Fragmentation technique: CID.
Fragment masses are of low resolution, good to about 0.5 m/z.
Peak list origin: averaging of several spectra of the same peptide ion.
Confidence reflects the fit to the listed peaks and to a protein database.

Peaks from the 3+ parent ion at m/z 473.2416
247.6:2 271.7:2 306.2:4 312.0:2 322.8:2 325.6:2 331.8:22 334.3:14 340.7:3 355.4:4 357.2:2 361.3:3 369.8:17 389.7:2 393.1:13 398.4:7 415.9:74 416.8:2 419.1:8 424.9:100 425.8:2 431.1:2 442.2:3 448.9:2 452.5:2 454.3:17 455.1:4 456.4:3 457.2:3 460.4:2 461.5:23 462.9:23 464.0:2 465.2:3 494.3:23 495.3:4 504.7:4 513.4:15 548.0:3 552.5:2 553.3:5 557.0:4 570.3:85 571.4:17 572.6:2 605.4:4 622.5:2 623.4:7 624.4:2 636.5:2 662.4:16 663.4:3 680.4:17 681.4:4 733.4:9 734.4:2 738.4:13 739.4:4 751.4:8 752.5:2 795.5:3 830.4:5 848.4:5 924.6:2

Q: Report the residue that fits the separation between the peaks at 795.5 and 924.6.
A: The distance between the peaks is 129.1, which fits the residue mass of glutamate (E), 129.0.

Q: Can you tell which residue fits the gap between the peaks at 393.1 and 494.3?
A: Subtraction gives 101.2, which matches the residue mass of threonine (T) (101.0).

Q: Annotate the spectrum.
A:
306.2: y2
393.1: y3
494.3: y4
623.4: y5
680.4: y6
340.7: y6++
751.4: y7
848.4: y8
424.9: y8++
357.2: b3
570.3: b5
334.3: b6++
738.4: b7
369.8: b7++
795.5: b8
398.4: b8++
924.6: b9
462.9: b9++
513.4: b10++
557.0: b11++
622.5: b12++
331.8: y6-H2O++
733.4: y7-H2O
415.9: y8-H2O++
553.3: b5-NH3
495.3: y4 isotope
571.4: b5 isotope
624.4: y5 isotope
681.4: y6 isotope
734.4: y7-H2O isotope
739.4: b7 isotope
752.5: y7 isotope

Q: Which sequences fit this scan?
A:
* KEVNVPAGETSMR	99%